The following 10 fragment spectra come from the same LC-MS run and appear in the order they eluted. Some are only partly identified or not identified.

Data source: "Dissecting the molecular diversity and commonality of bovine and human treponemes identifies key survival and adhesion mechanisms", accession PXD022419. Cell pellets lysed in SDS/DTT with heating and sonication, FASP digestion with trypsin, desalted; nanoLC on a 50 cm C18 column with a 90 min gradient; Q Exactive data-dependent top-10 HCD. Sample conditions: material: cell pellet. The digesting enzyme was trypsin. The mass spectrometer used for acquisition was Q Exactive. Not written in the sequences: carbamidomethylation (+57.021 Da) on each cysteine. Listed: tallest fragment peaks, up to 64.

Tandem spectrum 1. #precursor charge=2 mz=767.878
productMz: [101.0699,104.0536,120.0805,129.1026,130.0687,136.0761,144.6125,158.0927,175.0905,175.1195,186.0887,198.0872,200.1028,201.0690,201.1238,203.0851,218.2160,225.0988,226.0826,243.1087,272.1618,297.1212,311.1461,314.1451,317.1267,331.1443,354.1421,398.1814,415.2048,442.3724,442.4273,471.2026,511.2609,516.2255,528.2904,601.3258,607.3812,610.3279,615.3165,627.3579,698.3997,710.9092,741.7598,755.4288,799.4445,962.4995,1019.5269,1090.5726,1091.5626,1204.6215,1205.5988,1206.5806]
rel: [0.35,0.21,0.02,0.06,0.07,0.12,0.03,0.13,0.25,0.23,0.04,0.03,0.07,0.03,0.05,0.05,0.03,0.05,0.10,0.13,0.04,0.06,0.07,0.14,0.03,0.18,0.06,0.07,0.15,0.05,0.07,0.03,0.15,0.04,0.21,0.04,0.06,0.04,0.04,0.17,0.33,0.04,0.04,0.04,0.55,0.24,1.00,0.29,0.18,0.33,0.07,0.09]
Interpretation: MAQNAGYTAVISH[+15.9949]R (medium, 75%) or none of these (very low, 25%)
Precursor neutral mass: 1533.741 Da
Ions assigned:
- y1 +R, 175.1195
- y3 +SH[+15.9949], 415.2048
- y4 +I, 528.2904
- y5 +V, 627.3579
- y6 +A, 698.3997
- y7 +T, 799.4445
- y8 +Y, 962.4995
- y9 +G, 1019.5269
- y10 +A, 1090.5726
- y11 +N, 1204.6215
- b2 +MA, 203.0851
- b3 +Q, 331.1443
- b5 +NA, 516.2255
- y1-NH3, 158.0927
- y2-NH3, 311.1461
- y3-NH3, 398.1814
- y4-NH3, 511.2609
- y5-NH3, 610.3279
- a2, 175.0905
- internal NA, 186.0887
- internal AQ, 200.1028
- internal IS, 201.1238
- internal QN, 243.1087
- internal TAV, 272.1618
- internal AQN, 314.1451
- Imm-Q, 101.0699
- Imm-M, 104.0536
- Imm-Y, 136.0761

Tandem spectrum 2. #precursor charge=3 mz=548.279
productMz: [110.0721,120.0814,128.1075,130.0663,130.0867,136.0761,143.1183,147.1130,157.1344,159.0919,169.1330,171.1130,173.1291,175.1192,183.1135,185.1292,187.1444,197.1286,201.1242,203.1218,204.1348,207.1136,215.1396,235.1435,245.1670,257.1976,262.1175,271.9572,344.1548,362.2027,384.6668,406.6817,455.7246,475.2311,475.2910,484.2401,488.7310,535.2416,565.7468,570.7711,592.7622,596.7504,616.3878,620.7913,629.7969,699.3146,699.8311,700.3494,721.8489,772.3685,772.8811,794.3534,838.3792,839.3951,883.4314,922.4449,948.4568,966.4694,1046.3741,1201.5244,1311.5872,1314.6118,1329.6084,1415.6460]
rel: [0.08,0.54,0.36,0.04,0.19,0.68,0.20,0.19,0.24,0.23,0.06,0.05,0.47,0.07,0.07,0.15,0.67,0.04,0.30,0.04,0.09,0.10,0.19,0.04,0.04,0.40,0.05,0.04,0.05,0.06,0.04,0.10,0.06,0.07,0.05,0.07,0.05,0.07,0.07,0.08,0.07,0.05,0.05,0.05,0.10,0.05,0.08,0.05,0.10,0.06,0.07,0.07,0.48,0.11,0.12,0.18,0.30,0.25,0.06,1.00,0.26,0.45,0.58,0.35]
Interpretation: VTIAYEPVWAIGTGK and a calcium ion in place of two protons (+37.947 Da), position not fixed by the fragments (fairly high, 90%)
Precursor neutral mass: 1641.815 Da
Ions assigned:
- y1 +K, 147.1130
- y2 +G, 204.1348
- y4 +GT, 362.2027
- y5 +I, 475.2910
- y11²⁺, 629.7969
- y12 +A, 1329.6084
- y13²⁺ +I, 721.8489
- y14²⁺ +T, 772.3685
- b2 +VT, 201.1242
- y1-NH3, 130.0867
- y11-H2O²⁺, 620.7913
- y12-H2O, 1311.5872
- b2-H2O, 183.1135
- b7-H2O, 794.3534
- a2, 173.1291
- Imm-Y, 136.0761
- Imm-W, 159.0919

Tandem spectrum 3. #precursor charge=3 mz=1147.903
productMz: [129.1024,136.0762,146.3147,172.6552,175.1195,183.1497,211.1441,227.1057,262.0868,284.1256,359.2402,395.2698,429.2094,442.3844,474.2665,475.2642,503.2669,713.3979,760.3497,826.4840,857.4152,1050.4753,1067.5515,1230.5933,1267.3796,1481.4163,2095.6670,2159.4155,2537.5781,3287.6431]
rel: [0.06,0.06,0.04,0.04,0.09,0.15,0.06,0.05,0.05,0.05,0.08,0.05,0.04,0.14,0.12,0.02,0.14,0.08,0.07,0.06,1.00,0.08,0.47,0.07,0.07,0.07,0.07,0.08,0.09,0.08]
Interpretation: KM[+15.9949]NIPIIAVVDTNCNPEGIDYPIPGNDDAIR at M+1 (fairly high, 85%) or none of these (very low, 15%)
Precursor neutral mass: 3440.687 Da (M+1 peak)
Ions assigned:
- y1 +R, 175.1195
- y3 +AI, 359.2402
- y4 +D, 474.2665
- y7 +GND, 760.3497
- y8 +P, 857.4152
- y8²⁺, 429.2094
- y10 +PI, 1067.5515
- y11 +Y, 1230.5933
- b4, 503.2669
- b6 +PI, 713.3979
- b7 +I, 826.4840
- internal IP-CO, 183.1497
- internal IP, 211.1441
- internal M[+15.9949]N, 262.0868
- internal PEG, 284.1256
- Imm-Y, 136.0762

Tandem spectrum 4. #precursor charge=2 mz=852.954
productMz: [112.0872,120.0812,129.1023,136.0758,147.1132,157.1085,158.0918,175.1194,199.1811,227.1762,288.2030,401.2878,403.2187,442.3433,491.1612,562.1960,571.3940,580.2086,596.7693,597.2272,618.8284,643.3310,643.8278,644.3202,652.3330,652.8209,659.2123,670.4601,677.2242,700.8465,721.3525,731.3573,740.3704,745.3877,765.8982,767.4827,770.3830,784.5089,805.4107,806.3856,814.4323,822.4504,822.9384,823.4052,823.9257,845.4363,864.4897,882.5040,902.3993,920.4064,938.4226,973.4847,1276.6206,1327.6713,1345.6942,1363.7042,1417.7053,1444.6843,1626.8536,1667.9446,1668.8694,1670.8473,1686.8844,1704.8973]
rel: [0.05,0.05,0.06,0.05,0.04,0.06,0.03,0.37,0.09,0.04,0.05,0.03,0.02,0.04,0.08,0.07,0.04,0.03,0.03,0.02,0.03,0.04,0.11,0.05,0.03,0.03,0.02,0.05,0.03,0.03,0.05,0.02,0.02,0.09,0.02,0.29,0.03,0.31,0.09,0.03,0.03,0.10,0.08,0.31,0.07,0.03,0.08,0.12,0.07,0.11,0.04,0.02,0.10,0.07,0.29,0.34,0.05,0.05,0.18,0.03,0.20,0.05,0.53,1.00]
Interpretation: LLDQGIAGDNVGLLLR with a calcium ion in place of two protons (+37.947 Da); the site is not settled (fairly high, 90%)
Precursor neutral mass: 1703.893 Da
Ions assigned:
- y1 +R, 175.1194
- y2 +L, 288.2030
- y3 +L, 401.2878
- y5 +GL, 571.3940
- y6 +V, 670.4601
- y7 +N, 784.5089
- y13, 1363.7042
- b2 +LL, 227.1762
- b14, 1417.7053
- y1-H2O, 157.1085
- y1-NH3, 158.0918
- y7-NH3, 767.4827
- y13-H2O, 1345.6942
- y14-NH3²⁺, 731.3573
- a2, 199.1811
- p, 1704.8973
- Imm-R-NH3, 112.0872

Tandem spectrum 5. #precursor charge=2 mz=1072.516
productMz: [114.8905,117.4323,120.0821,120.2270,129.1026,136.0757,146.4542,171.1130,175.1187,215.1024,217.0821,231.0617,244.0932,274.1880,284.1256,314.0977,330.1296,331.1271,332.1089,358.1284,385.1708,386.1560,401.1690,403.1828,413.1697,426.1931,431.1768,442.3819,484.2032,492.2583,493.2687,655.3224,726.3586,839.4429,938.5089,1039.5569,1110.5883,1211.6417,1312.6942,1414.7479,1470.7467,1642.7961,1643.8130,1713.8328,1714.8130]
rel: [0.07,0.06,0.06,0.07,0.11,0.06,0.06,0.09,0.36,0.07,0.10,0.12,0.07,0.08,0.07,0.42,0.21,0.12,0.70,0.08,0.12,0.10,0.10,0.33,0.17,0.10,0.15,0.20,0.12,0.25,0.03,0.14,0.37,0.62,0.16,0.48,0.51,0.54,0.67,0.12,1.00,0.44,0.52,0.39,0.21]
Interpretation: TN[+0.9840]DVAGDGTTTATVLAYSMVR (high, 98%)
Precursor neutral mass: 2143.017 Da
Ions assigned:
- y1 +R, 175.1187
- y2 +V, 274.1880
- y4 +SM, 492.2583
- y5 +Y, 655.3224
- y6 +A, 726.3586
- y7 +L, 839.4429
- y8 +V, 938.5089
- y9 +T, 1039.5569
- y10 +A, 1110.5883
- y11 +T, 1211.6417
- y12 +T, 1312.6942
- y14 +GT, 1470.7467
- y16 +GD, 1642.7961
- y17 +A, 1713.8328
- b2 +TN[+0.9840], 217.0821
- b3 +D, 332.1089
- b4 +V, 431.1768
- b3-H2O, 314.0977
- b4-H2O, 413.1697
- b5-H2O, 484.2032
- a4, 403.1828
- internal VA, 171.1130
- internal DV, 215.1024
- internal N[+0.9840]D, 231.0617
- internal AGD, 244.0932
- internal N[+0.9840]DV, 330.1296
- internal N[+0.9840]DVA, 401.1690
- Imm-Y, 136.0757
- y16 iso1, 1643.8130

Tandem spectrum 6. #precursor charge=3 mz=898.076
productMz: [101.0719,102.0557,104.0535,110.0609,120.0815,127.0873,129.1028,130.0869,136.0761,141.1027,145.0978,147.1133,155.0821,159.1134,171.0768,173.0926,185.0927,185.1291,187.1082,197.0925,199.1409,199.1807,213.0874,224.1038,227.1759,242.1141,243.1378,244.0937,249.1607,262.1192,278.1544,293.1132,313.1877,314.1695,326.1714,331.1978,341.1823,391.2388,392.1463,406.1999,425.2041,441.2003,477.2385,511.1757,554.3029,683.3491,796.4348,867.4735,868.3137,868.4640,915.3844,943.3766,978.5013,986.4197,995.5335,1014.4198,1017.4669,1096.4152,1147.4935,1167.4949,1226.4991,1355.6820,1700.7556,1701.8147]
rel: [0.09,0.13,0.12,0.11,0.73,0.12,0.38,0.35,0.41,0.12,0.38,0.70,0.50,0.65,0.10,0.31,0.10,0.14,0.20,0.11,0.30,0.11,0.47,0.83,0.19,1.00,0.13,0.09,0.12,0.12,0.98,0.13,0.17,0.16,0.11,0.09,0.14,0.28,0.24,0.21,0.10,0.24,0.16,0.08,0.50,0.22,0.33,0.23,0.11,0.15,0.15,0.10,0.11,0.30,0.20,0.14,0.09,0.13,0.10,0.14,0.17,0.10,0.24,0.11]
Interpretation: ATSVGDEGGFAPDLDNEQALEYIMK with a sodium ion in place of a proton (+21.982 Da); the site is not settled (fairly high, 90%)
Precursor neutral mass: 2691.206 Da
Ions assigned:
- y1 +K, 147.1133
- y2 +M, 278.1544
- y3 +I, 391.2388
- y4 +Y, 554.3029
- y5 +E, 683.3491
- y6 +L, 796.4348
- y7 +A, 867.4735
- y8 +Q, 995.5335
- b2 +AT, 173.0926
- b10, 943.3766
- b11 +A, 1014.4198
- b13 +PD, 1226.4991
- y1-H2O, 129.1028
- y1-NH3, 130.0869
- y8-NH3, 978.5013
- b2-H2O, 155.0821
- b3-H2O, 242.1141
- b4-H2O, 341.1823
- a2, 145.0978
- a10, 915.3844
- a11, 986.4197
- internal SV-CO, 159.1134
- internal PD-CO, 185.0927
- internal AL, 185.1291
- internal SV, 187.1082
- internal PD, 213.0874
- internal NE, 244.0937
- internal GGF, 262.1192
- internal EY, 293.1132
- internal QAL, 313.1877
- internal ALE, 314.1695
- internal PDL, 326.1714
- internal LEY, 406.1999
- internal PDLD, 441.2003
- internal ALEY, 477.2385
- Imm-Q, 101.0719
- Imm-E, 102.0557
- Imm-M, 104.0535
- Imm-F, 120.0815
- Imm-Y, 136.0761

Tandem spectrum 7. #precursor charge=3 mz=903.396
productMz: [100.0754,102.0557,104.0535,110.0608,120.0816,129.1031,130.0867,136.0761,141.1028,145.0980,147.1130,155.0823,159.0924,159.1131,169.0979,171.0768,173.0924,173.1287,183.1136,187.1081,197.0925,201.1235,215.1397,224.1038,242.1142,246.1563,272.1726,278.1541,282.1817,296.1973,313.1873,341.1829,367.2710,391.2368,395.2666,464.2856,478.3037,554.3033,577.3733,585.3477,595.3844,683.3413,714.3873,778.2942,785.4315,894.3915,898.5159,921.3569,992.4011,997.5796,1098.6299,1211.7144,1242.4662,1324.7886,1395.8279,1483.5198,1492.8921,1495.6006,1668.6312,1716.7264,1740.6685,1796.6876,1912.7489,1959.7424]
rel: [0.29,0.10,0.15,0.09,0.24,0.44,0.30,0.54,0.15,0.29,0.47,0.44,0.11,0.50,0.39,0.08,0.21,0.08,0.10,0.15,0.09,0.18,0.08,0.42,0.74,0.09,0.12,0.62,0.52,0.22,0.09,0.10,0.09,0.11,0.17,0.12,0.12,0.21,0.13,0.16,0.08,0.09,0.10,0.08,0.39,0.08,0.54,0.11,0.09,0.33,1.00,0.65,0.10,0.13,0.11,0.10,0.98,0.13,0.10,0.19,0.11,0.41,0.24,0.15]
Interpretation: ATSVGDEGGFAPDLDNEQALEYIMK, carrying a calcium ion in place of two protons (+37.947 Da) at an undetermined site (low, 40%) or none of these (low, 60%)
Precursor neutral mass: 2707.166 Da
Ions assigned:
- y1 +K, 147.1130
- y2 +M, 278.1541
- y3 +I, 391.2368
- y4 +Y, 554.3033
- y5 +E, 683.3413
- y14, 1716.7264
- y15²⁺ +A, 894.3915
- b2 +AT, 173.0924
- b13, 1242.4662
- b19, 1912.7489
- y1-H2O, 129.1031
- y1-NH3, 130.0867
- b2-H2O, 155.0823
- b3-H2O, 242.1142
- b4-H2O, 341.1829
- a2, 145.0980
- internal QAL, 313.1873
- Imm-E, 102.0557
- Imm-M, 104.0535
- Imm-F, 120.0816
- Imm-Y, 136.0761

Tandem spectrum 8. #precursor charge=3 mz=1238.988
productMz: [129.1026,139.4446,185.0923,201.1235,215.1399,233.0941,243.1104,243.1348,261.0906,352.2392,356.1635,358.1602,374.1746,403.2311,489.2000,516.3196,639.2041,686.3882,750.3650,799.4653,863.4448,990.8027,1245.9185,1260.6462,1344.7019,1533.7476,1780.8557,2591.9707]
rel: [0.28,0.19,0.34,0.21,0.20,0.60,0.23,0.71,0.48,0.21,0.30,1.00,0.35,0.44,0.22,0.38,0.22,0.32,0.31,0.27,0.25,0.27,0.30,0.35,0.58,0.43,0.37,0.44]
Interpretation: EMLEDIAILTGGQ[+0.9840]VISEELGLKLETADISQLGQAK at M+1 (low, 45%) or EMLEDIAILTGGQVISEELGLKLETADISQLGQAK at M+2 (very low, 15%) or none of these (low, 40%)
Precursor neutral mass: 3713.942 Da (M+1 peak)
Ions assigned, taking the likeliest candidate:
- y4, 403.2311
- y5 +L, 516.3196
- y12, 1260.6462
- b2 +EM, 261.0906
- b3 +L, 374.1746
- y1-H2O, 129.1026
- y2-NH3, 201.1235
- b3-H2O, 356.1635
- a2, 233.0941
- internal LED, 358.1602
- internal MLED, 489.2000

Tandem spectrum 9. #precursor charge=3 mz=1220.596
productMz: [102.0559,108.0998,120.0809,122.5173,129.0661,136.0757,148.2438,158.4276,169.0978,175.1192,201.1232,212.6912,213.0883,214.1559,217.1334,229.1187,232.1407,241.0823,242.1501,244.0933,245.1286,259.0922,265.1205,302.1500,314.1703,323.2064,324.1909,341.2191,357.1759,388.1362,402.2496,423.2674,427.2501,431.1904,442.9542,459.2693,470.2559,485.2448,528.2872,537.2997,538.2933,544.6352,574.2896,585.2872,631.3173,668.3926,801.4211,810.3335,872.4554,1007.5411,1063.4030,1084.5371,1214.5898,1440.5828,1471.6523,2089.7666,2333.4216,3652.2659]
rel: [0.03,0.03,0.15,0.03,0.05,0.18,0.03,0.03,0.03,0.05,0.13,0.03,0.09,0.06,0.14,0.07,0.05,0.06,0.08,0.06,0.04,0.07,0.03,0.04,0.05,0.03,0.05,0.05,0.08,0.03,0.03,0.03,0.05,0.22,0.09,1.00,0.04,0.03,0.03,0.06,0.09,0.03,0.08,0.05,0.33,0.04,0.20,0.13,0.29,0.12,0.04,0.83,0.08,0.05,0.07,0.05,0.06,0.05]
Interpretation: QIVVDLLNELPFGEYTDIEEEEPDAGLGN[+0.9840]GGLGR (fairly high, 90%)
Precursor neutral mass: 3658.766 Da
Ions assigned:
- y1 +R, 175.1192
- y2 +G, 232.1407
- y4 +GL, 402.2496
- y5 +G, 459.2693
- y6 +N[+0.9840], 574.2896
- y7 +G, 631.3173
- y9 +GL, 801.4211
- y10 +A, 872.4554
- y12 +PD, 1084.5371
- y15 +EEE, 1471.6523
- b2 +QI, 242.1501
- b3 +V, 341.2191
- b6 +VDL, 668.3926
- y11-H2O²⁺, 485.2448
- b3-H2O, 323.2064
- b3-NH3, 324.1909
- b5-H2O, 537.2997
- b5-NH3, 538.2933
- b9-NH3, 1007.5411
- a2, 214.1559
- p-H2O³⁺, 1214.5898
- internal AG, 129.0661
- internal DL-CO, 201.1232
- internal PD, 213.0883
- internal PF-CO, 217.1334
- internal DL, 229.1187
- internal EE-H2O, 241.0823
- internal NE, 244.0933
- internal PF, 245.1286
- internal EE, 259.0922
- internal YT, 265.1205
- internal PFG, 302.1500
- internal VVD, 314.1703
- internal LNE, 357.1759
- internal EEE, 388.1362
- internal PFGE, 431.1904
- Imm-E, 102.0559
- Imm-F, 120.0809
- Imm-Y, 136.0757

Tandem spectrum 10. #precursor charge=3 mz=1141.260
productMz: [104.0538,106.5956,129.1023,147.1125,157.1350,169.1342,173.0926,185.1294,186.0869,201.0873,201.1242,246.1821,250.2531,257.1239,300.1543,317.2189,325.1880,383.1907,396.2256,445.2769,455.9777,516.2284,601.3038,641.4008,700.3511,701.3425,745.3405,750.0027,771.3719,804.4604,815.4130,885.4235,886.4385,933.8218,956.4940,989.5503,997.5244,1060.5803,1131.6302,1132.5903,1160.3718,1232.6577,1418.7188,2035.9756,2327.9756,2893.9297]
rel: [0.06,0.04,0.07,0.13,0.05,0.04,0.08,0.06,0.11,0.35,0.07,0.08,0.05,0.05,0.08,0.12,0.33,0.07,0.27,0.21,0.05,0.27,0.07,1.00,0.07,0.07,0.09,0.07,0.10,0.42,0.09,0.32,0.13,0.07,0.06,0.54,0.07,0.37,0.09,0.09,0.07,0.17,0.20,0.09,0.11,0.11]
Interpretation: AEVTDIANAILDGTSAIM[+15.9949]LSGETAAGQYPVQAVK at M+1 (fairly high, 90%)
Precursor neutral mass: 3420.758 Da (M+1 peak)
Ions assigned:
- y1 +K, 147.1125
- y2 +V, 246.1821
- y3 +A, 317.2189
- y4 +Q, 445.2769
- y6 +PV, 641.4008
- y7 +Y, 804.4604
- y9 +GQ, 989.5503
- y10 +A, 1060.5803
- y11 +A, 1131.6302
- y12 +T, 1232.6577
- y14 +GE, 1418.7188
- b2 +AE, 201.0873
- b3 +V, 300.1543
- b5 +TD, 516.2284
- b7 +IA, 700.3511
- b9 +NA, 885.4235
- y1-H2O, 129.1023
- y14-NH3²⁺, 701.3425
- b4-H2O, 383.1907
- a2, 173.0926
- internal IA-CO, 157.1350
- internal IA, 185.1294
- internal AN, 186.0869
- internal VT, 201.1242
- internal ANA, 257.1239
- internal PVQ, 325.1880
- internal PVQA, 396.2256
- Imm-M, 104.0538